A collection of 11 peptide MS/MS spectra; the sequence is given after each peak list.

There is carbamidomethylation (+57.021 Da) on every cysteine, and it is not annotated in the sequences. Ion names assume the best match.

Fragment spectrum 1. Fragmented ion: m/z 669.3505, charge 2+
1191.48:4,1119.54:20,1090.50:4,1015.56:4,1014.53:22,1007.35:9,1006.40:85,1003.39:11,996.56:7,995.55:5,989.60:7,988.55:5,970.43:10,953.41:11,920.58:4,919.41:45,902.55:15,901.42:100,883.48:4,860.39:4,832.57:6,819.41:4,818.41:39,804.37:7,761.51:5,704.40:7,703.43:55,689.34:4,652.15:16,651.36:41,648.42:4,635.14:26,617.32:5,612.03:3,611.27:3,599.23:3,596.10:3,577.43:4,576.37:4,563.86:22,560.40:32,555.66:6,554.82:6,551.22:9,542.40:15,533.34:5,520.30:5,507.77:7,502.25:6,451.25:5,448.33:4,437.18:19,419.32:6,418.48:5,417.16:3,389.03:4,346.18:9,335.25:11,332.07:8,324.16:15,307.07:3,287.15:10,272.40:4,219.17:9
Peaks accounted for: 335.25 -> y3 +STK, 448.33 -> y4 +L, 703.43 -> y7 +PSA, 818.41 -> y8 +D, 919.41 -> y9 +T, 1006.40 -> y10 +S, 1119.54 -> y11 +I, 560.40 -> y11(2+), 219.17 -> b2 +FA, 332.07 -> b3 +I, 419.32 -> b4 +S, 520.30 -> b5 +T, 635.14 -> b6 +D, 1003.39 -> b10, 1090.50 -> b11 +S, 1191.48 -> b12 +T, 988.55 -> y10-H2O, 551.22 -> y11-H2O(2+), 617.32 -> b6-H2O, 920.58 -> y9+i, 1007.35 -> y10+i
Assignment: FAISTDPSALSTK
How sure: 0.99

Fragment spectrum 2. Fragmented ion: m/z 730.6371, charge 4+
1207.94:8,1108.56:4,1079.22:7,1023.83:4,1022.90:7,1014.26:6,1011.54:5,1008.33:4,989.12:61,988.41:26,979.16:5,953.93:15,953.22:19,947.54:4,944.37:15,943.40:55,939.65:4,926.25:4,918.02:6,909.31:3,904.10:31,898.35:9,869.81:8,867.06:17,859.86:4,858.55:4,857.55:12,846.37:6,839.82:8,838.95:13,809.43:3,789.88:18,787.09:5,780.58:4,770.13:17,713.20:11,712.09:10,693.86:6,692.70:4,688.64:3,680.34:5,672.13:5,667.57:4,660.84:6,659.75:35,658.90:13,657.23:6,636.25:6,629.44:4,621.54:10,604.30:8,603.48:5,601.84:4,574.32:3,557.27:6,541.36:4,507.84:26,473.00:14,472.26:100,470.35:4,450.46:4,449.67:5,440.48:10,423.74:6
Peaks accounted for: 846.37 -> y7, 943.40 -> y8 +P, 472.26 -> y8(2+), 507.84 -> y9(2+) +A, 1011.54 -> y18(2+), 869.81 -> y23(3+), 770.13 -> b8, 898.35 -> b9 +K, 1108.56 -> b11 +PL, 789.88 -> b15(2+), 904.10 -> b17(2+) +VE, 989.12 -> b19(2+) +VA, 604.30 -> b12(2+) or y5-NH3, 953.93 -> b18(2+) or y17-H2O(2+), 944.37 -> y8+i
Assignment: AAVAWEAAKPLVIEEVEVAPPQAM[Oxidation]EVR
How sure: 0.99

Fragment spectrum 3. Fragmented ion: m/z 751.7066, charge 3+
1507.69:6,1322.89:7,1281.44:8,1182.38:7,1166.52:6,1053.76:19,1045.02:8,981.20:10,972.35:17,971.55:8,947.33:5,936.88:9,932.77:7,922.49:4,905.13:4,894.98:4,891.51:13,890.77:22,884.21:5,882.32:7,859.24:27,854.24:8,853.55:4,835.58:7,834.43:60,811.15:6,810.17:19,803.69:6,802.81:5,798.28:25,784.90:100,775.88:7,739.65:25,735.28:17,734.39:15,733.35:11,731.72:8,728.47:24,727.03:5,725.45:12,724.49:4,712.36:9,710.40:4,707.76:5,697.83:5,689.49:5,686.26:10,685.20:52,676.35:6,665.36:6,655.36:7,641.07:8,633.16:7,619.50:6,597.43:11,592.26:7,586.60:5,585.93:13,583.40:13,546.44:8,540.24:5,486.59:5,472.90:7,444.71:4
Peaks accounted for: 712.36 -> y6, 859.24 -> y7 +F, 972.35 -> y8 +L, 486.59 -> y8(2+), 728.47 -> y13(2+), 784.90 -> y14(2+) +L, 834.43 -> y15(2+) +V, 890.77 -> y16(2+) +L, 947.33 -> y17(2+) +L, 685.20 -> b6, 798.28 -> b7 +L, 1182.38 -> b11, 1281.44 -> b12 +V, 697.83 -> b13(2+) +L, 936.88 -> b17(2+), 1053.76 -> b19(2+) +SF, 1045.02 -> b19-H2O(2+), 686.26 -> b6+i
Assignment: DEDLLVLPTDAVLFEDSSFK
How sure: 0.99

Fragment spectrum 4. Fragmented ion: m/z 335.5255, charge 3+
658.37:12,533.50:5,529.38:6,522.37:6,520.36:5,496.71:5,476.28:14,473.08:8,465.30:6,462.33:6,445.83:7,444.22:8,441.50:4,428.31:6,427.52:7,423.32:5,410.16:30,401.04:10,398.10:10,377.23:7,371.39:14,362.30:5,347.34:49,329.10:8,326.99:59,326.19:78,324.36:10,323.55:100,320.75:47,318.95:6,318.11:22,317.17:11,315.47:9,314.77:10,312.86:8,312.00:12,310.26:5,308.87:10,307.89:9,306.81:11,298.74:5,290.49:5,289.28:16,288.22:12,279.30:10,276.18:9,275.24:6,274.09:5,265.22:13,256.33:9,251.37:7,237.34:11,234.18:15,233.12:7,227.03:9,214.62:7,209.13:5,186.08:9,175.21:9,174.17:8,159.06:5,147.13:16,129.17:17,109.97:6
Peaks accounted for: 147.13 -> y1 +K, 234.18 -> y2 +S, 347.34 -> y3 +L, 174.17 -> y3(2+), 476.28 -> y4 +E, 289.28 -> y5(2+) +T, 186.08 -> b2 +GK, 214.62 -> b4(2+) +IE, 529.38 -> b5 +T, 265.22 -> b5(2+), 658.37 -> b6 +E, 129.17 -> y1-H2O, 256.33 -> b5-H2O(2+), 320.75 -> b6-H2O(2+), 410.16 -> y7(2+) or b4-H2O
Assignment: GKIETELSK
How sure: 0.99

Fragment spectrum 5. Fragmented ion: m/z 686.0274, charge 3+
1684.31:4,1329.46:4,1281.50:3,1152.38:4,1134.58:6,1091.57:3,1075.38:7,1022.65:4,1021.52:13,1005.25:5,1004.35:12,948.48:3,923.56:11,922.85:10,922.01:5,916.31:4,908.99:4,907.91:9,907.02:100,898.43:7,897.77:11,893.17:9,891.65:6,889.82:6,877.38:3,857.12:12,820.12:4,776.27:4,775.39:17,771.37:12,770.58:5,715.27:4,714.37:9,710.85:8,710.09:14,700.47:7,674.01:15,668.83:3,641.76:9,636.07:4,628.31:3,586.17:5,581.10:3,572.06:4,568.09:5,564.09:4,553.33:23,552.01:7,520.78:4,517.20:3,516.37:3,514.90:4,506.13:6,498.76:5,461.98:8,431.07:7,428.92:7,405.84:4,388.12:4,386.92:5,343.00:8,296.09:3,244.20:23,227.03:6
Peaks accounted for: 244.20 -> y2 +PK, 343.00 -> y3 +V, 628.31 -> y6 +IDG, 775.39 -> y7 +F, 461.98 -> y8(2+) +F, 674.01 -> y12(2+), 889.82 -> y16(2+), 506.13 -> b4, 710.09 -> b6 +GF, 1021.52 -> b9 +PTI, 1134.58 -> b10 +L, 1281.50 -> b11 +F, 641.76 -> b11(2+), 771.37 -> b13(2+) +FI, 857.12 -> b15(2+) +DG, 907.02 -> b16(2+) +V, 227.03 -> y2-NH3, 820.12 -> b14-H2O(2+), 897.77 -> b16-H2O(2+), 1022.65 -> b9+i
Assignment: YDVQGFPTILFFIDGVPK
How sure: 0.99

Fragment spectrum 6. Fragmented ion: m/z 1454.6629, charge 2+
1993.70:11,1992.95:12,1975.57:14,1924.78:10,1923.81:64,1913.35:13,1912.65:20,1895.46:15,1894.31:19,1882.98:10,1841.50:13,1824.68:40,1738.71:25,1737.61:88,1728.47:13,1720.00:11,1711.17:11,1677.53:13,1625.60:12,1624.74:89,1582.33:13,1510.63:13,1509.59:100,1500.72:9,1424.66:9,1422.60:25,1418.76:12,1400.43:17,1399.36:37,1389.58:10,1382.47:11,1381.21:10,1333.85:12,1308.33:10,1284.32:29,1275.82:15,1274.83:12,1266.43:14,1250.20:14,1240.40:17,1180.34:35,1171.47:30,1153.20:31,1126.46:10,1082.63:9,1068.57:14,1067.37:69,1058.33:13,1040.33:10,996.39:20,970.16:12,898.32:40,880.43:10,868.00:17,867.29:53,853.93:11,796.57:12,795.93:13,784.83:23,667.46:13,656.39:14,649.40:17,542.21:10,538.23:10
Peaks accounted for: 538.23 -> y4, 867.29 -> y7 +AEE, 996.39 -> y8 +E, 1067.37 -> y9 +A, 1180.34 -> y10 +L, 1308.33 -> y11 +Q, 1422.60 -> y12 +N, 1509.59 -> y13 +S, 1624.74 -> y14 +D, 1737.61 -> y15 +L, 1923.81 -> y16 +W, 1126.46 -> y20(2+), 1240.40 -> y22(2+) +ID, 1333.85 -> y24(2+) +DA, 542.21 -> b5, 898.32 -> b9, 1171.47 -> b11 +SW, 1284.32 -> b12 +L, 1399.36 -> b13 +D, 1912.65 -> b18, 880.43 -> b9-H2O, 1266.43 -> b12-H2O, 1824.68 -> b17-NH3, 1400.43 -> b13+i, 1510.63 -> y13+i, 1625.60 -> y14+i, 1738.71 -> y15+i, 1924.78 -> y16+i
Assignment: IEDAIDGAISWLDSNQLAEAEEFEDK
How sure: 0.99

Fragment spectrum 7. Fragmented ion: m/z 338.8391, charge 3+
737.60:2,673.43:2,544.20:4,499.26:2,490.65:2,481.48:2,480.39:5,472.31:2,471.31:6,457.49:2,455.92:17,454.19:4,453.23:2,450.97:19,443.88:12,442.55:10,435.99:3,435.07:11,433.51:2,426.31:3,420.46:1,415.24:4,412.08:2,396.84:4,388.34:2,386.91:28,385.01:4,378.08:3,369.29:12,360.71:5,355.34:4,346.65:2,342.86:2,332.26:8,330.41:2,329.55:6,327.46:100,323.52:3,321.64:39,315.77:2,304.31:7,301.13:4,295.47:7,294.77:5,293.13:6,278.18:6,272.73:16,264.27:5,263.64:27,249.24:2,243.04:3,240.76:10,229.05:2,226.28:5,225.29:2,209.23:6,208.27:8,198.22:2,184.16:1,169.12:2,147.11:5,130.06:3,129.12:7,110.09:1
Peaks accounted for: 147.11 -> y1 +K, 278.18 -> y2 +M, 415.24 -> y3 +H, 208.27 -> y3(2+), 544.20 -> y4 +E, 272.73 -> y4(2+), 673.43 -> y5 +E, 386.91 -> y6(2+) +V, 450.97 -> y7(2+) +K, 243.04 -> b2 +NK, 471.31 -> b4 +VE, 369.29 -> b6(2+) +EH, 435.07 -> b7(2+) +M, 129.12 -> y1-H2O, 263.64 -> y4-H2O(2+), 472.31 -> b4+i
Assignment: NKVEEHMK
How sure: 0.99

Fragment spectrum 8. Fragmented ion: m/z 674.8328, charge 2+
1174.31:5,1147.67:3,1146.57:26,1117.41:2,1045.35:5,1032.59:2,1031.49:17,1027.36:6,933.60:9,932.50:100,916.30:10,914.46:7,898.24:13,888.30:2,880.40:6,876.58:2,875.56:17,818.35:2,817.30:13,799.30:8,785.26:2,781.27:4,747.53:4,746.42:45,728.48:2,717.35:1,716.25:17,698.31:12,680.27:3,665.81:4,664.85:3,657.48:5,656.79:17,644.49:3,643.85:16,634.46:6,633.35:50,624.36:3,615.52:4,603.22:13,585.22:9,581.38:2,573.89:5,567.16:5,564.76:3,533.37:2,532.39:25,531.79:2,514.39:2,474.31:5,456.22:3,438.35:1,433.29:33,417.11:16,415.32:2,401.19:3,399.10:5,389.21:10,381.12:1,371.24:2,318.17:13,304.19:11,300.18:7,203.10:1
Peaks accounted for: 304.19 -> y2 +ER, 433.29 -> y3 +E, 532.39 -> y4 +V, 633.35 -> y5 +T, 746.42 -> y6 +L, 875.56 -> y7 +E, 932.50 -> y8 +G, 1031.49 -> y9 +V, 1146.57 -> y10 +D, 573.89 -> y10(2+), 624.36 -> y11(2+) +T, 203.10 -> b2 +TT, 318.17 -> b3 +D, 417.11 -> b4 +V, 474.31 -> b5 +G, 603.22 -> b6 +E, 716.25 -> b7 +L, 817.30 -> b8 +T, 916.30 -> b9 +V, 1045.35 -> b10 +E, 415.32 -> y3-H2O, 514.39 -> y4-H2O, 728.48 -> y6-H2O, 914.46 -> y8-H2O, 300.18 -> b3-H2O, 399.10 -> b4-H2O, 456.22 -> b5-H2O, 585.22 -> b6-H2O, 698.31 -> b7-H2O, 799.30 -> b8-H2O, 389.21 -> a4, 665.81 -> precursor-H2O(2+), 533.37 -> y4+i, 634.46 -> y5+i, 717.35 -> b7+i, 747.53 -> y6+i, 818.35 -> b8+i, 876.58 -> y7+i, 933.60 -> y8+i, 1032.59 -> y9+i, 1147.67 -> y10+i
Assignment: TTDVGELTVEER
How sure: 0.99

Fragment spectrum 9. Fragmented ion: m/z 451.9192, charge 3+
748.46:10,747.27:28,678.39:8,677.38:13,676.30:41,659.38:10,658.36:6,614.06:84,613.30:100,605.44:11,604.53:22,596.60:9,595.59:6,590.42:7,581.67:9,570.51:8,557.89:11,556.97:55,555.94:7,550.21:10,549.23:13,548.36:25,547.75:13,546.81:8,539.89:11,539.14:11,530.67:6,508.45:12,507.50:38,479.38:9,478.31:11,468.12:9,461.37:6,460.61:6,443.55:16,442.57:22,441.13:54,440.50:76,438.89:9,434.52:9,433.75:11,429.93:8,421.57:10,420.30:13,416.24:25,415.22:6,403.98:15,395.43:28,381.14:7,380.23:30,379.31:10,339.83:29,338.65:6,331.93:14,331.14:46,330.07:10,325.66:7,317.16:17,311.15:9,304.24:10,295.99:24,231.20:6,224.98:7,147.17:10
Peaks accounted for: 147.17 -> y1 +K, 420.30 -> y3 +CL, 548.36 -> y4 +Q, 676.30 -> y5 +Q, 747.27 -> y6 +A, 438.89 -> y7(2+) +E, 507.50 -> y8(2+) +H, 556.97 -> y9(2+) +V, 613.30 -> y10(2+) +L, 478.31 -> b4, 304.24 -> b5(2+) +E, 339.83 -> b6(2+) +A, 403.98 -> b7(2+) +Q, 468.12 -> b8(2+) +Q, 590.42 -> b5-NH3, 547.75 -> b9(2+) or y9-H2O(2+), 604.53 -> b10(2+) or y10-H2O(2+), 677.38 -> y5+i, 748.46 -> y6+i
Assignment: KLVHEAQQCLK
How sure: 0.99

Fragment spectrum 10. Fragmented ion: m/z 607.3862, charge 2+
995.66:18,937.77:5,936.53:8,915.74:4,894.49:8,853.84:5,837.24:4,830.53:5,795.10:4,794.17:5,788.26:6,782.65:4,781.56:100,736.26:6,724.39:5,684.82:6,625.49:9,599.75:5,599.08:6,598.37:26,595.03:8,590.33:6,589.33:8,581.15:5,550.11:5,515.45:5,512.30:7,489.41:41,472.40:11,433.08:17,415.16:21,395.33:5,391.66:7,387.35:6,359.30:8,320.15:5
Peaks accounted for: 359.30 -> y3 +ALR, 472.40 -> y4 +L, 781.56 -> y7 +PVL, 894.49 -> y8 +L, 995.66 -> y9 +T, 320.15 -> b3 +FAT, 433.08 -> b4 +L, 489.41 -> y9-H2O(2+), 415.16 -> b4-H2O, 512.30 -> b5-H2O, 724.39 -> b7-H2O, 598.37 -> precursor-H2O(2+), 782.65 -> y7+i
Assignment: FATLPVLLALR
How sure: 0.99

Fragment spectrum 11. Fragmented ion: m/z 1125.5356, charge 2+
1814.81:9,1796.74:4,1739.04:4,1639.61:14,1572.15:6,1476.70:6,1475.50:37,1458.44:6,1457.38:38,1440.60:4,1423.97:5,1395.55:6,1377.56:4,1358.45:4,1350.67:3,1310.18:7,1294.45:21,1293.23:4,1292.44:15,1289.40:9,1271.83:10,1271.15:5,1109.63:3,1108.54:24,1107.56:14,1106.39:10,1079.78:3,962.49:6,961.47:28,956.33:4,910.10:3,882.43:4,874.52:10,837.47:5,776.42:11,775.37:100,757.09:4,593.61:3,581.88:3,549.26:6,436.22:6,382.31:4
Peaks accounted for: 436.22 -> y3 +CEK, 549.26 -> y4 +I, 775.37 -> y6 +PE, 874.52 -> y7 +V, 961.47 -> y8 +S, 1108.54 -> y9 +F, 1294.45 -> y10 +W, 1395.55 -> y11 +T, 1639.61 -> y13 +DE, 956.33 -> b9, 1289.40 -> b11 +WF, 1475.50 -> b13 +SV, 1814.81 -> b16 +PEI, 1377.56 -> y11-H2O, 837.47 -> b8-H2O, 1358.45 -> b12-H2O, 1796.74 -> b16-H2O, 776.42 -> y6+i, 962.49 -> y8+i, 1109.63 -> y9+i, 1476.70 -> b13+i
Assignment: TPDVVVDETWFSVPEICEK
How sure: 0.99

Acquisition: organism=Oryza sativa. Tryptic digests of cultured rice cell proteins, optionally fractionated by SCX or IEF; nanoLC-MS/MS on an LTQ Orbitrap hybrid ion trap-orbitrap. Proteins were proteolysed with trypsin. Run on LTQ Orbitrap. Fragment masses are of low resolution, good to about 0.5 m/z.